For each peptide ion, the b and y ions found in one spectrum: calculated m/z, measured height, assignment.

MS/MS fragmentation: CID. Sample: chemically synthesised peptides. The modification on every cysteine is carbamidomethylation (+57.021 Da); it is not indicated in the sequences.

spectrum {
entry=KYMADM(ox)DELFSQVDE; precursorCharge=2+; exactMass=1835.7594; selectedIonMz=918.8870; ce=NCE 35
mass/charge,RelativeIntensity,Annotation
263.087,1.8,y2
292.166,1.3,b2
362.156,12.9,y3
423.206,3.8,b3
436.170,0.1,b7^2+
490.214,8.0,y4
494.243,8.0,b4
557.233,1.6,b9^2+
577.246,35.6,y5
609.270,8.1,b5
630.767,3.4,b10^2+
674.283,7.4,b11^2+
724.315,31.3,y6
738.313,22.5,b12^2+
756.305,12.2,b6
787.847,100.0,b13^2+
837.399,19.4,y7
845.360,89.6,b14^2+
871.332,8.9,b7
966.441,4.4,y8
1000.375,20.0,b8
1081.468,5.3,y9
1113.459,52.4,b9
1228.504,4.2,y10
1260.527,88.7,b10
1343.531,5.0,y11
1347.560,21.2,b11
1414.568,5.8,y12
1475.618,26.8,b12
1545.608,2.4,y13
1574.687,7.2,b13
1689.714,0.1,b14
1708.672,0.1,y14
}

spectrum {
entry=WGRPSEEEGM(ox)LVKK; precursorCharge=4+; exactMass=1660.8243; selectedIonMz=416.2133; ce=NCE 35
mass/charge,RelativeIntensity,Annotation
125.430,0.2,y3^3+
138.108,0.2,y2^2+
147.113,8.9,y1
163.125,0.1,y4^3+
200.608,2.7,b3^2+
212.137,1.1,y5^3+
231.144,2.0,y6^3+
244.108,5.9,b2
244.184,5.9,y4^2+
249.135,2.8,b4^2+
274.158,1.2,y7^3+
275.208,6.6,y2
292.651,1.9,b5^2+
317.701,5.2,y5^2+
346.212,19.6,y6^2+
357.172,2.3,b6^2+
360.186,5.1,y9^3+
374.276,13.4,y3
389.197,14.0,y10^3+
400.209,13.4,b3
421.548,2.7,y11^3+
421.693,2.7,b7^2+
473.582,6.9,y12^3+
475.255,12.5,y8^2+
486.215,8.9,b8^2+
487.360,19.9,y4
492.589,100.0,y13^3+
497.262,10.2,b4
514.725,6.0,b9^2+
539.776,3.1,y9^2+
583.292,3.4,y10^2+
584.294,2.1,b5
588.243,3.5,b10^2+
631.818,2.7,y11^2+
634.396,0.7,y5
644.785,2.5,b11^2+
691.417,7.2,y6
694.319,0.9,b12^2+
713.337,0.7,b6
758.367,0.5,b13^2+
820.460,4.5,y7
842.379,0.7,b7
949.502,0.7,y8
971.422,0.7,b8
1175.479,0.1,b10
}

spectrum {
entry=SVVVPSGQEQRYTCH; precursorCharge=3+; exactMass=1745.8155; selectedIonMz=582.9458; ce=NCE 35
mass/charge,RelativeIntensity,Annotation
187.108,9.5,b2
209.081,0.1,y3^2+
286.176,18.6,b3
316.107,0.1,y2
385.245,16.7,b4
417.155,0.2,y3
432.693,0.2,y6^2+
482.297,0.5,b5
497.214,0.3,y7^2+
561.243,0.8,y8^2+
569.329,0.4,b6
589.754,0.9,y9^2+
626.351,0.1,b7
665.841,0.1,b12^2+
681.796,91.6,y11^2+
716.365,0.1,b13^2+
731.331,34.8,y12^2+
736.320,0.2,y5
754.409,0.1,b8
780.865,100.0,y13^2+
796.380,0.3,b14^2+
830.399,0.1,y14^2+
864.378,0.2,y6
883.452,0.1,b9
993.421,0.1,y7
1011.511,0.2,b10
1121.479,0.1,y8
1362.586,0.1,y11
}

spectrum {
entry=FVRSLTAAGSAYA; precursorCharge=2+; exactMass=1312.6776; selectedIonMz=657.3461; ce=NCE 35
mass/charge,RelativeIntensity,Annotation
247.144,0.6,b2
253.118,30.3,y2
324.155,5.1,y3
388.227,1.9,b7^2+
403.245,6.7,b3
411.187,2.8,y4
452.256,2.6,b9^2+
468.209,12.7,y5
490.277,4.2,b4
495.772,6.2,b10^2+
531.291,35.3,b11^2+
534.278,1.8,y11^2+
539.246,16.5,y6
583.812,3.1,y12^2+
610.283,9.1,y7
612.822,100.0,b12^2+
704.409,11.9,b6
711.331,8.5,y8
775.446,23.3,b7
824.415,1.6,y9
846.483,38.2,b8
903.505,10.1,b9
911.447,3.6,y10
990.537,16.2,b10
1061.574,84.0,b11
1067.548,5.1,y11
1166.616,0.1,y12
1224.637,0.2,b12
}

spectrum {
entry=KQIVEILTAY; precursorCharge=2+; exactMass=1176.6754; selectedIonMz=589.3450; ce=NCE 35
mass/charge,RelativeIntensity,Annotation
182.081,31.9,y1
253.118,38.4,y2
257.161,0.3,b2
354.166,32.8,y3
356.224,2.1,b6^2+
370.245,10.8,b3
412.766,4.6,b7^2+
463.289,26.4,b8^2+
467.250,55.7,y4
469.313,46.6,b4
498.808,57.0,b9^2+
580.334,83.0,y5
598.356,20.5,b5
709.377,21.5,y6
711.440,57.0,b6
808.445,11.3,y7
824.524,76.9,b7
921.529,2.3,y8
925.572,77.9,b8
996.609,100.0,b9
1049.588,0.5,y9
}

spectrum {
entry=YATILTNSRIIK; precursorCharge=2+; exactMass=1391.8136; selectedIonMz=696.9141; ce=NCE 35
mass/charge,RelativeIntensity,Annotation
235.108,7.9,b2
260.197,6.8,y2
336.155,20.0,b3
373.281,4.3,y3
416.256,2.6,y7^2+
449.239,8.8,b4
472.798,11.4,y8^2+
510.777,12.4,b9^2+
529.340,21.8,y9^2+
529.382,21.8,y4
562.324,7.5,b5
567.319,6.3,b10^2+
579.864,62.8,y10^2+
615.382,17.4,y11^2+
616.414,13.8,y5
623.861,5.1,b11^2+
663.371,2.3,b6
730.457,28.5,y6
777.414,1.2,b7
831.505,100.0,y7
864.446,0.7,b8
944.589,87.6,y8
1020.547,19.5,b9
1057.673,13.8,y9
1133.631,32.8,b10
1158.720,9.0,y10
1229.758,3.2,y11
1246.715,39.9,b11
}